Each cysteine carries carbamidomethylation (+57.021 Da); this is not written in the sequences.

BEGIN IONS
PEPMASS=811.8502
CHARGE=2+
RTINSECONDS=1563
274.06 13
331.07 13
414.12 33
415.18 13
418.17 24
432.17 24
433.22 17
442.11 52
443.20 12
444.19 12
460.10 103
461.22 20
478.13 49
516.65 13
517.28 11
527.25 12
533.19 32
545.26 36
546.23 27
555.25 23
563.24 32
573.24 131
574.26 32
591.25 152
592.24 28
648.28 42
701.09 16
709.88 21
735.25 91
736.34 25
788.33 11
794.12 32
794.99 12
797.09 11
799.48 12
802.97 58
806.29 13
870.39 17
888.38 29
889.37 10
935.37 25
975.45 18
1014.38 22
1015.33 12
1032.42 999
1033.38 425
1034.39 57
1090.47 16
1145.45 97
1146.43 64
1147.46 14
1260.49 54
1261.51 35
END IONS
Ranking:
1. FGSADLPEASDDNER, 0.99
PTMs: none | Calculated monoisotopic mass: 1621.6856 Da | Precursor mass error: +0.1 ppm | Share of listed intensity explained: 83% | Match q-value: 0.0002 | Source protein: Phosphatidylserine decarboxylase proenzyme (psd, P9WHQ5) | Position in protein: 137-151 | Order taken from the database: F1-G2, S3-A4, E8-A9, N13-R15
Matched peaks: y3 418.17 | y4 533.19 | y5 648.28 | y6 735.25 | y8 935.37 | y9 1032.42 | y10 1145.45 | y11 1260.49 | y13++ 709.88 | b5 478.13 | b6 591.25 | b9 888.38 | b10 975.45 | b11 1090.47 | y9-H2O 1014.38 | b5-H2O 460.10 | b6-H2O 573.24 | b9-H2O 870.39 | a6 563.24 | p-H2O++ 802.97 | b5-H2O isotope 461.22 | b6 isotope 592.24 | y6 isotope 736.34 | b9 isotope 889.37 | y9 isotope 1033.38 | y10 isotope 1146.43 | y11 isotope 1261.51

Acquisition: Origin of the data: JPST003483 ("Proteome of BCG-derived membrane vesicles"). The specimen is from Mycobacterium tuberculosis variant bovis BCG. Experimental condition: strain: BCG; material: membrane vesicles; extract: SDS-PAGE in-gel tryptic digest. Digest: trypsin. Instrument of acquisition: LTQ Orbitrap Velos Pro. Low-resolution MS/MS; allow 0.5 m/z on fragment masses.